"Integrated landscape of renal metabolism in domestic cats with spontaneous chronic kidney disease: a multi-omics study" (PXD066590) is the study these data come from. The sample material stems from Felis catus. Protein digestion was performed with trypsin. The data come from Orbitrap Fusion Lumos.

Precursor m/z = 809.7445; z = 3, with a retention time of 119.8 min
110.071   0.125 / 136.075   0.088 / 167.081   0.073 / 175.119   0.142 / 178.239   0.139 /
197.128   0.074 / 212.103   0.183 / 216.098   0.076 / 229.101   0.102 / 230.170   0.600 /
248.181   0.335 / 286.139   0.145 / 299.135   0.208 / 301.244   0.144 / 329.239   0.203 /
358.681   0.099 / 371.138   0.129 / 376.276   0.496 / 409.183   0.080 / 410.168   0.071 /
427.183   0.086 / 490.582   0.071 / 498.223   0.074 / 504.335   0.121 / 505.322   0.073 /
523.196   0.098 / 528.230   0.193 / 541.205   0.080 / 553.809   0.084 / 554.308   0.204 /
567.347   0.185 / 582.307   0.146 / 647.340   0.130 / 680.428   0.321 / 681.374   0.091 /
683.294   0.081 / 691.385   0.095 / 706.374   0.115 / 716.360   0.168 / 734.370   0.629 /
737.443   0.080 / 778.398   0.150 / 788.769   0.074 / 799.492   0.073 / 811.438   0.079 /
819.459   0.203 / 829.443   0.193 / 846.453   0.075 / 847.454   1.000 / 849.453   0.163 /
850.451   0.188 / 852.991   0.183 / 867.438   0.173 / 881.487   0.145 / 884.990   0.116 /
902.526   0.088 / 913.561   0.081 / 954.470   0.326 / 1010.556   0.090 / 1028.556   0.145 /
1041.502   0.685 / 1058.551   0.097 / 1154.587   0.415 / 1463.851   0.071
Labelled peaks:
m/z 136.08: Y immonium
m/z 175.12: y1
m/z 212.10: int PN
m/z 216.10: int SQ
m/z 230.17: cleaved tag
m/z 286.14: int GEV
m/z 299.14: int PNS
m/z 301.24: a1
m/z 329.24: b1
m/z 582.31: y4
m/z 647.34: b4
m/z 681.37: y5
m/z 706.37: a5
m/z 716.36: b5-H2O
m/z 734.37: b5
m/z 819.46: a6
m/z 829.44: b6-H2O
m/z 847.45: b6
m/z 867.44: y7
m/z 954.47: y8
m/z 1041.50: y9
m/z 1058.55: b8
m/z 1154.59: y10
Suggested sequence: (+229.16)-VC(+57.02)GTSLPNSQLSSGEVMYLR
Match confidence: 0.99
Mods: a TMT 6/10/11-plex tag on the N-terminus and carbamidomethylation on C2
Formula: C100[13C]4H172N27[15N]O34S2
Calculated mass: 2426.2137 Da
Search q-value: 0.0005
Species: Felis catus
Neutral mass: 2426.212 Da
Order taken from the database: C2-T4, P7-N8, S9-Q10, G14-E15, M17-L19